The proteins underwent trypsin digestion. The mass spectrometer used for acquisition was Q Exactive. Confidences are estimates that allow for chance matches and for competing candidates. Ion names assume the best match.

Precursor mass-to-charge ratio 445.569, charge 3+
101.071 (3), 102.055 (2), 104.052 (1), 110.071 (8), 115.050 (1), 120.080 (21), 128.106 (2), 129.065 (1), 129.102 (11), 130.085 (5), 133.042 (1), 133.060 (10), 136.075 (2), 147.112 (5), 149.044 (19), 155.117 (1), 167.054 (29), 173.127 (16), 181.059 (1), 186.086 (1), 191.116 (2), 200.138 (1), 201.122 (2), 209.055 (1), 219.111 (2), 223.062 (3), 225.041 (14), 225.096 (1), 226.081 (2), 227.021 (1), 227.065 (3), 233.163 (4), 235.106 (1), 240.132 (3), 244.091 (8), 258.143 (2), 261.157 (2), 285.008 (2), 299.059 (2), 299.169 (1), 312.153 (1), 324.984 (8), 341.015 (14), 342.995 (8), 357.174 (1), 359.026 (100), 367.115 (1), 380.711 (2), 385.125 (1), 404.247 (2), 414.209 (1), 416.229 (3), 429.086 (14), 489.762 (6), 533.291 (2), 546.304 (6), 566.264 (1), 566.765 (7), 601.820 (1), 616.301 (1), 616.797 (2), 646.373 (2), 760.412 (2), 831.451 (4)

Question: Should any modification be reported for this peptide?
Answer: The answer is no.

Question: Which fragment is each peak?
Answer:
- y1, 147.112
- y3, 404.247
- y4, 533.291
- y5, 646.373
- y6, 760.412
- y6++, 380.711
- y7, 831.451
- y7++, 416.229
- y8++, 489.762
- y9++, 546.304
- b2, 244.091
- b3, 357.174
- y1-H2O, 129.102
- y1-NH3, 130.085
- y2-H2O, 258.143
- y10-NH3++, 601.820
- b2-H2O, 226.081
- b2-NH3, 227.065
- Imm-Q, 101.071
- Imm-E, 102.055
- Imm-F, 120.080

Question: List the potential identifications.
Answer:
1. DQLFANLEKEK | 0.99

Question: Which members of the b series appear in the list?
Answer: b2 and b3.

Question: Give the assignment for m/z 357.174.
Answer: The ion b3 accounts for m/z 357.174: the first 3 residues (DQL), charge 1+.